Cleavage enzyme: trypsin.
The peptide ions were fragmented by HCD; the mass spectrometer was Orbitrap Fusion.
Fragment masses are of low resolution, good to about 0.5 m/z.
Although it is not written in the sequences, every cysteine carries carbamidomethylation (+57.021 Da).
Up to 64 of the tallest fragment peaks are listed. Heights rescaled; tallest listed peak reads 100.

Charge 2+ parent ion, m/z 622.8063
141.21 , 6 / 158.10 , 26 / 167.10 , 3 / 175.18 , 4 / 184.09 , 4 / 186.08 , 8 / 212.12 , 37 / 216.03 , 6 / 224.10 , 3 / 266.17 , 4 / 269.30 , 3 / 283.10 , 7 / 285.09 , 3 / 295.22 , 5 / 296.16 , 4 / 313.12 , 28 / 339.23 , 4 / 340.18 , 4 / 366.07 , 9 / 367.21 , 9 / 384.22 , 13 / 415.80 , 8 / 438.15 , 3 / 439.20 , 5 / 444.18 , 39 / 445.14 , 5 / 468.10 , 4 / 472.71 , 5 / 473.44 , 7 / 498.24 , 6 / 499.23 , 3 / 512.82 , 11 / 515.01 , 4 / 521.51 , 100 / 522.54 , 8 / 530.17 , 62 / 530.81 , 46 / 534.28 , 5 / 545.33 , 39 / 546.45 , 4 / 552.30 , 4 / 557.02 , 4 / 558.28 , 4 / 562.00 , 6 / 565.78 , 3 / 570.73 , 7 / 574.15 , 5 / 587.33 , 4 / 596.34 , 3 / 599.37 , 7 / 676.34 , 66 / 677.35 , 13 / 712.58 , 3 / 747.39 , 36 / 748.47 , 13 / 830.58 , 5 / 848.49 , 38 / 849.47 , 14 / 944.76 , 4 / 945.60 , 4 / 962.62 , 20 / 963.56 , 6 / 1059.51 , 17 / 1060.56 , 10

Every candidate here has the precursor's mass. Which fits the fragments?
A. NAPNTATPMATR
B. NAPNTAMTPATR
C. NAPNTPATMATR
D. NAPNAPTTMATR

Pick B, NAPNTAMTPATR. The b and y ions that match come to 11 for A, 13 for B, 10 for C and 10 for D.

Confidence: almost certain
Peak annotations: 521.51 (y(10)-H2O++); 676.34 (y(6)); 530.17 (y(10)++); 444.18 (y(4)); 545.33 (y(5)); 848.49 (y(8)); 747.39 (y(7)); 158.10 (a(2) or y(1)-NH3); 962.62 (y(9)); 1059.51 (y(10)); 849.47 (y(8) isotope); 748.47 (y(7) isotope); 677.35 (y(6) isotope); 1060.56 (y(10) isotope); 186.08 (b(2)); 283.10 (b(3)); 498.24 (b(5)); 963.56 (y(9) isotope); 445.14 (y(4) isotope); 546.45 (y(5) isotope); 266.17 (b(3)-NH3); 552.30 (b(6)-NH3); 175.18 (y(1)); 565.78 (y(11)++)